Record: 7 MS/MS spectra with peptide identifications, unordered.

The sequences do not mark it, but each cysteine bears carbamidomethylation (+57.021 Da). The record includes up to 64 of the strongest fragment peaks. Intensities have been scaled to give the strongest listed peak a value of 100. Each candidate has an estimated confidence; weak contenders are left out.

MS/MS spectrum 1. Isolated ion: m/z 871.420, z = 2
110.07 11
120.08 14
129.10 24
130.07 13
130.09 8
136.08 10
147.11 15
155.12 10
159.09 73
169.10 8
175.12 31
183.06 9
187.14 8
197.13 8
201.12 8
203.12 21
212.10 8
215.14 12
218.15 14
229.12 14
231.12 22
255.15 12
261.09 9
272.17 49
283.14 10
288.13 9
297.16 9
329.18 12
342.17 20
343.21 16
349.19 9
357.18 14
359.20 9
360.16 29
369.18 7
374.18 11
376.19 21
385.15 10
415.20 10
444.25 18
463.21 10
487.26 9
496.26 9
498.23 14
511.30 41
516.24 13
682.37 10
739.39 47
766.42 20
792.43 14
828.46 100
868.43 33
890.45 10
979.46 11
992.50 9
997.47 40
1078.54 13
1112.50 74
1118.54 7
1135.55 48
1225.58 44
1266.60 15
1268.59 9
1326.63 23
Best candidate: VMELMGSTVTQVACGR picked at isotope +3
Probability: 0.98
Could also be: n/a
Mods: only the fixed ones
Peaks accounted for:
110.07 11 ?
120.08 14 ?
129.10 24 ?
130.07 13 ?
130.09 8 ?
136.08 10 ?
147.11 15 ?
155.12 10 ?
159.09 73 ?
169.10 8 ?
175.12 31 y1
183.06 9 ?
187.14 8 ?
197.13 8 ?
201.12 8 ?
203.12 21 a2
212.10 8 ?
215.14 12 ?
218.15 14 ?
229.12 14 ?
231.12 22 b2
255.15 12 ?
261.09 9 ?
272.17 49 ?
283.14 10 ?
288.13 9 ?
297.16 9 ?
329.18 12 ?
342.17 20 ?
343.21 16 ?
349.19 9 ?
357.18 14 ?
359.20 9 ?
360.16 29 b3
369.18 7 ?
374.18 11 ?
376.19 21 ?
385.15 10 ?
415.20 10 ?
444.25 18 ?
463.21 10 y4
487.26 9 ?
496.26 9 ?
498.23 14 ?
511.30 41 ?
516.24 13 ?
682.37 10 ?
739.39 47 ?
766.42 20 ?
792.43 14 ?
828.46 100 ?
868.43 33 ?
890.45 10 y8
979.46 11 ?
992.50 9 ?
997.47 40 ?
1078.54 13 y10
1112.50 74 ?
1118.54 7 ?
1135.55 48 y11
1225.58 44 ?
1266.60 15 y12
1268.59 9 ?
1326.63 23 ?
Probably co-isolated: LDWTLDEEGGNPAAPR, 2+, precursor 870.91. Ions: 229.12 is b2; 272.17 is y2; 343.21 is y3; 415.20 is b3; 511.30 is y5; 516.24 is b4; 739.39 is y8; 868.43 is y9; 997.47 is y10; 1112.50 is y11; 1225.58 is y12; 1326.63 is y13

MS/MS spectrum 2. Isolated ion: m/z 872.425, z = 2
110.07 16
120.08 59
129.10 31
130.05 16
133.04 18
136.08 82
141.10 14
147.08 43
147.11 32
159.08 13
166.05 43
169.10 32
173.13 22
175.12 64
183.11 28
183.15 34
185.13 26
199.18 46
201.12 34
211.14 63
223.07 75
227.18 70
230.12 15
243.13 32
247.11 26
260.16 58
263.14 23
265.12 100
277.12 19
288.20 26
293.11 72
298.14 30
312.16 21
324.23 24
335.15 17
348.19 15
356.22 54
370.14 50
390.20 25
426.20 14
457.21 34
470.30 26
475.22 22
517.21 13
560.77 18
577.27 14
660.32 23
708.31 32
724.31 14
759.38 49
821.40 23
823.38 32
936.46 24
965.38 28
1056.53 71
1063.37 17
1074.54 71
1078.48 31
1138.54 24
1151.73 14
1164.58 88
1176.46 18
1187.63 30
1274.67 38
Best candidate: IAYACPFVLPFECR picked at isotope +1
Probability: 0.99
Could also be: n/a
Mods: only the fixed ones; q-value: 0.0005
Peaks accounted for:
110.07 16 ?
120.08 59 Imm-F
129.10 31 ?
130.05 16 ?
133.04 18 Imm-C(cam)
136.08 82 Imm-Y
141.10 14 ?
147.08 43 ?
147.11 32 ?
159.08 13 ?
166.05 43 ?
169.10 32 ?
173.13 22 ?
175.12 64 y1
183.11 28 ?
183.15 34 ?
185.13 26 b2
199.18 46 ?
201.12 34 ?
211.14 63 ?
223.07 75 ?
227.18 70 ?
230.12 15 ?
243.13 32 ?
247.11 26 ?
260.16 58 ?
263.14 23 ?
265.12 100 ?
277.12 19 ?
288.20 26 ?
293.11 72 ?
298.14 30 ?
312.16 21 ?
324.23 24 ?
335.15 17 y2
348.19 15 b3
356.22 54 ?
370.14 50 ?
390.20 25 ?
426.20 14 ?
457.21 34 ?
470.30 26 ?
475.22 22 ?
517.21 13 ?
560.77 18 ?
577.27 14 ?
660.32 23 ?
708.31 32 y5
724.31 14 ?
759.38 49 ?
821.40 23 y6
823.38 32 b7
936.46 24 ?
965.38 28 ?
1056.53 71 ?
1063.37 17 ?
1074.54 71 ?
1078.48 31 ?
1138.54 24 ?
1151.73 14 ?
1164.58 88 y9
1176.46 18 ?
1187.63 30 ?
1274.67 38 ?

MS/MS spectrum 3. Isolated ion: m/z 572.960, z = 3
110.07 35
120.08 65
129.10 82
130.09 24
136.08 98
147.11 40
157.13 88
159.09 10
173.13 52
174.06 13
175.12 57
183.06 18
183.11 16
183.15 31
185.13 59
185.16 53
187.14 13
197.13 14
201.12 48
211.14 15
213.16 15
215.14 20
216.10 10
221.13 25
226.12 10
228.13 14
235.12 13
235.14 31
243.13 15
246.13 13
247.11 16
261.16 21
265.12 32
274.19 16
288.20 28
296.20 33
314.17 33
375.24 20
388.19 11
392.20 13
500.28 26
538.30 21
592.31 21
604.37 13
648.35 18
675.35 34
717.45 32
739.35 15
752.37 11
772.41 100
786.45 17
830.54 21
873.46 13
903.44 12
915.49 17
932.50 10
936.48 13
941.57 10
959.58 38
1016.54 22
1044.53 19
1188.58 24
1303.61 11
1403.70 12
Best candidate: LSLVDGSGNTPHYSLR picked at isotope +1
Probability: 0.99
Could also be: n/a
Mods: none; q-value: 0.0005
Peaks accounted for:
110.07 35 Imm-H
120.08 65 ?
129.10 82 ?
130.09 24 ?
136.08 98 Imm-Y
147.11 40 ?
157.13 88 ?
159.09 10 ?
173.13 52 a2
174.06 13 ?
175.12 57 y1
183.06 18 ?
183.11 16 b2-H2O
183.15 31 ?
185.13 59 ?
185.16 53 ?
187.14 13 ?
197.13 14 ?
201.12 48 b2
211.14 15 ?
213.16 15 ?
215.14 20 ?
216.10 10 ?
221.13 25 ?
226.12 10 ?
228.13 14 ?
235.12 13 ?
235.14 31 ?
243.13 15 ?
246.13 13 ?
247.11 16 ?
261.16 21 ?
265.12 32 ?
274.19 16 ?
288.20 28 y2
296.20 33 b3-H2O
314.17 33 ?
375.24 20 y3
388.19 11 ?
392.20 13 ?
500.28 26 ?
538.30 21 y4
592.31 21 ?
604.37 13 ?
648.35 18 ?
675.35 34 y5
717.45 32 ?
739.35 15 ?
752.37 11 ?
772.41 100 y6
786.45 17 ?
830.54 21 ?
873.46 13 y7
903.44 12 ?
915.49 17 ?
932.50 10 ?
936.48 13 ?
941.57 10 ?
959.58 38 ?
1016.54 22 ?
1044.53 19 y9
1188.58 24 y11
1303.61 11 y12
1403.70 12 ?

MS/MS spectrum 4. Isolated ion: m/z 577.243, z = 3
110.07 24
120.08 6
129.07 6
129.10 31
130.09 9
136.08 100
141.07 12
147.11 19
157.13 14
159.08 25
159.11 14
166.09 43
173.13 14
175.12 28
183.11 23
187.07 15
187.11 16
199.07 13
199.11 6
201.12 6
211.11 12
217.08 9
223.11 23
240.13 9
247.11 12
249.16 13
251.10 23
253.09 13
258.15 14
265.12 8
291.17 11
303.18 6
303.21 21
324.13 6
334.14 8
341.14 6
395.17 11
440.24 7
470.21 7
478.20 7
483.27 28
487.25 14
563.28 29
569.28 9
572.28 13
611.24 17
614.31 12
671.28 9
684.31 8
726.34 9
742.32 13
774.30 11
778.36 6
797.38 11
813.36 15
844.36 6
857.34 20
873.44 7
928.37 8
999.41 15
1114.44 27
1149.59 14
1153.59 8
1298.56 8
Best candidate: HDAATN[Deamidated]YVDASNCYK
Probability: 0.90
Could also be: n/a
Mods: deamidation on N6
Peaks accounted for:
110.07 24 Imm-H
120.08 6 ?
129.07 6 ?
129.10 31 y1-H2O
130.09 9 y1-NH3
136.08 100 Imm-Y
141.07 12 ?
147.11 19 y1
157.13 14 ?
159.08 25 ?
159.11 14 ?
166.09 43 ?
173.13 14 ?
175.12 28 ?
183.11 23 ?
187.07 15 ?
187.11 16 ?
199.07 13 ?
199.11 6 ?
201.12 6 ?
211.11 12 ?
217.08 9 ?
223.11 23 ?
240.13 9 ?
247.11 12 ?
249.16 13 ?
251.10 23 ?
253.09 13 b2
258.15 14 ?
265.12 8 ?
291.17 11 ?
303.18 6 ?
303.21 21 ?
324.13 6 b3
334.14 8 ?
341.14 6 ?
395.17 11 b4
440.24 7 ?
470.21 7 y3
478.20 7 b5-H2O
483.27 28 ?
487.25 14 ?
563.28 29 ?
569.28 9 ?
572.28 13 ?
611.24 17 b6
614.31 12 ?
671.28 9 y5
684.31 8 ?
726.34 9 ?
742.32 13 y6
774.30 11 b7
778.36 6 ?
797.38 11 ?
813.36 15 ?
844.36 6 ?
857.34 20 y7
873.44 7 ?
928.37 8 ?
999.41 15 ?
1114.44 27 ?
1149.59 14 ?
1153.59 8 ?
1298.56 8 ?

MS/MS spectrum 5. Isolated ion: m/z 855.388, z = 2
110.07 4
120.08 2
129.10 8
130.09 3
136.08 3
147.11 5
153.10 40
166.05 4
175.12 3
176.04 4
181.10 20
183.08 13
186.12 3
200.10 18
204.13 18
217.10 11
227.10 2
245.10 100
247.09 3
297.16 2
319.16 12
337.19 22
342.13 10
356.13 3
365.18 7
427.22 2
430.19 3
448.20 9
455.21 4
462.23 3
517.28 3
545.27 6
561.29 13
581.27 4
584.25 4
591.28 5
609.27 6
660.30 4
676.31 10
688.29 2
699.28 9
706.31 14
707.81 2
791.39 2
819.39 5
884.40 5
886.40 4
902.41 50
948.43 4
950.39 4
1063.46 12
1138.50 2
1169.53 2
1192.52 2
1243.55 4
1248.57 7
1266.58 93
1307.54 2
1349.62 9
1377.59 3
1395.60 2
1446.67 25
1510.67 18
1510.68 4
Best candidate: AQPM[Oxidation]PD[Dehydrated]GLPEDIEDGK
Probability: 0.85
Could also be: n/a
Mods: oxidation on M4 and dehydration on D6; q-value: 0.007
Peaks accounted for:
110.07 4 ?
120.08 2 ?
129.10 8 y1-H2O
130.09 3 y1-NH3
136.08 3 ?
147.11 5 y1
153.10 40 ?
166.05 4 ?
175.12 3 ?
176.04 4 ?
181.10 20 ?
183.08 13 b2-NH3
186.12 3 y2-H2O
200.10 18 b2
204.13 18 y2
217.10 11 internal PM[Oxidation]-CO
227.10 2 internal PE
245.10 100 internal PM[Oxidation]
247.09 3 ?
297.16 2 b3
319.16 12 y3
337.19 22 ?
342.13 10 internal PED
356.13 3 ?
365.18 7 internal PD[Dehydrated]GL
427.22 2 ?
430.19 3 y4-H2O
448.20 9 y4
455.21 4 internal LPED
462.23 3 internal PD[Dehydrated]GLP
517.28 3 ?
545.27 6 ?
561.29 13 y5
581.27 4 ?
584.25 4 internal PEDIE
591.28 5 internal PD[Dehydrated]GLPE
609.27 6 internal PM[Oxidation]PD[Dehydrated]GL
660.30 4 ?
676.31 10 y6
688.29 2 ?
699.28 9 internal PEDIED
706.31 14 ?
707.81 2 ?
791.39 2 ?
819.39 5 ?
884.40 5 y8-H2O
886.40 4 ?
902.41 50 y8
948.43 4 ?
950.39 4 ?
1063.46 12 ?
1138.50 2 ?
1169.53 2 y11
1192.52 2 ?
1243.55 4 ?
1248.57 7 y12-H2O
1266.58 93 y12
1307.54 2 ?
1349.62 9 y13-CH4SO
1377.59 3 ?
1395.60 2 y13-H2O
1446.67 25 y14-CH4SO
1510.67 18 y14
1510.68 4 ?

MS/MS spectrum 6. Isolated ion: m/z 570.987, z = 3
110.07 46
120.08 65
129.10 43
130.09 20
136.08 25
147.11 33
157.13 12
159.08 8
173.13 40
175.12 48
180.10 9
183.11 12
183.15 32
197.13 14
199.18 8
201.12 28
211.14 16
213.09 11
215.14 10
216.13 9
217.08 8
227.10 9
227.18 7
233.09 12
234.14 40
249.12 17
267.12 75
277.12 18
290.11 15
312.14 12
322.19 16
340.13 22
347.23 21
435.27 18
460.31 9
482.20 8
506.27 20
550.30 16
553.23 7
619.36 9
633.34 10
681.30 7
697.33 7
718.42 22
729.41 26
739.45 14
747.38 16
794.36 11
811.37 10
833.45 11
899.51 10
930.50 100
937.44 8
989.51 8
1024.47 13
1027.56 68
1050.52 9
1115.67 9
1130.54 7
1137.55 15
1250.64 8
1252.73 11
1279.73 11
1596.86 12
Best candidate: LSAADHAQLTELLLSK picked at isotope +1
Probability: 0.99
Could also be: n/a
Mods: none; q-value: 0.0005
Peaks accounted for:
110.07 46 Imm-H
120.08 65 ?
129.10 43 y1-H2O
130.09 20 y1-NH3
136.08 25 ?
147.11 33 y1
157.13 12 ?
159.08 8 ?
173.13 40 a2
175.12 48 ?
180.10 9 ?
183.11 12 b2-H2O
183.15 32 ?
197.13 14 ?
199.18 8 ?
201.12 28 b2
211.14 16 ?
213.09 11 ?
215.14 10 ?
216.13 9 y2-H2O
217.08 8 ?
227.10 9 ?
227.18 7 ?
233.09 12 ?
234.14 40 y2
249.12 17 ?
267.12 75 ?
277.12 18 ?
290.11 15 ?
312.14 12 ?
322.19 16 ?
340.13 22 ?
347.23 21 y3
435.27 18 ?
460.31 9 y4
482.20 8 ?
506.27 20 ?
550.30 16 ?
553.23 7 ?
619.36 9 ?
633.34 10 ?
681.30 7 ?
697.33 7 ?
718.42 22 ?
729.41 26 ?
739.45 14 ?
747.38 16 ?
794.36 11 ?
811.37 10 ?
833.45 11 ?
899.51 10 ?
930.50 100 ?
937.44 8 ?
989.51 8 ?
1024.47 13 ?
1027.56 68 ?
1050.52 9 ?
1115.67 9 y10
1130.54 7 ?
1137.55 15 b11
1250.64 8 b12
1252.73 11 y11
1279.73 11 ?
1596.86 12 y15

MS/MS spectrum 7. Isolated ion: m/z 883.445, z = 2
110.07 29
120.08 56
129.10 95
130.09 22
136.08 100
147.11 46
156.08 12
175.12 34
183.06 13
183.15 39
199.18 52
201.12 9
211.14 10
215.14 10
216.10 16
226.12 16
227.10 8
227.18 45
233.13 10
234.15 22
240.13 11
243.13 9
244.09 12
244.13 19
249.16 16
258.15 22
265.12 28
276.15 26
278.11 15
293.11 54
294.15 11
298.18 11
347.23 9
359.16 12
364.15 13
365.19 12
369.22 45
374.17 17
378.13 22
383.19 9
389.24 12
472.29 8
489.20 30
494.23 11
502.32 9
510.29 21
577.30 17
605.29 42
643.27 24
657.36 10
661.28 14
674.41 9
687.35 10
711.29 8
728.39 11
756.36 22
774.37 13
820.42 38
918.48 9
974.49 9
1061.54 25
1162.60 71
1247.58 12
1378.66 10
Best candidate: LLYEANSGPYFYLSK picked at isotope +1
Probability: 0.85
Could also be: LLYEAN[Deamidated]SGPYFYLSK - 0.10
Mods: none; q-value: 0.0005
Peaks accounted for, assuming the first:
110.07 29 ?
120.08 56 Imm-F
129.10 95 y1-H2O
130.09 22 y1-NH3
136.08 100 Imm-Y
147.11 46 y1
156.08 12 ?
175.12 34 ?
183.06 13 ?
183.15 39 ?
199.18 52 a2
201.12 9 ?
211.14 10 ?
215.14 10 ?
216.10 16 ?
226.12 16 ?
227.10 8 ?
227.18 45 b2
233.13 10 ?
234.15 22 y2
240.13 11 ?
243.13 9 ?
244.09 12 ?
244.13 19 ?
249.16 16 ?
258.15 22 ?
265.12 28 ?
276.15 26 ?
278.11 15 ?
293.11 54 ?
294.15 11 ?
298.18 11 ?
347.23 9 y3
359.16 12 ?
364.15 13 internal YEA
365.19 12 ?
369.22 45 ?
374.17 17 ?
378.13 22 ?
383.19 9 ?
389.24 12 ?
472.29 8 ?
489.20 30 ?
494.23 11 ?
502.32 9 ?
510.29 21 y4
577.30 17 ?
605.29 42 ?
643.27 24 ?
657.36 10 y5
661.28 14 ?
674.41 9 ?
687.35 10 ?
711.29 8 ?
728.39 11 ?
756.36 22 ?
774.37 13 b7-NH3
820.42 38 y6
918.48 9 ?
974.49 9 y8
1061.54 25 y9
1162.60 71 ?
1247.58 12 ?
1378.66 10 ?

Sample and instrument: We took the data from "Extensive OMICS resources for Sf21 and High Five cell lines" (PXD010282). The study covers Spodoptera frugiperda and Trichoplusia ni. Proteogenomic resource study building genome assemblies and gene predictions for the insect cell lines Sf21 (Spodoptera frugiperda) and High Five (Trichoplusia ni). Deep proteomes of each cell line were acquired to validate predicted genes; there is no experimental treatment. The sample was digested using trypsin. These are deconvoluted peaks, so an ion of higher charge, the precursor included, can appear at its 1+ m/z.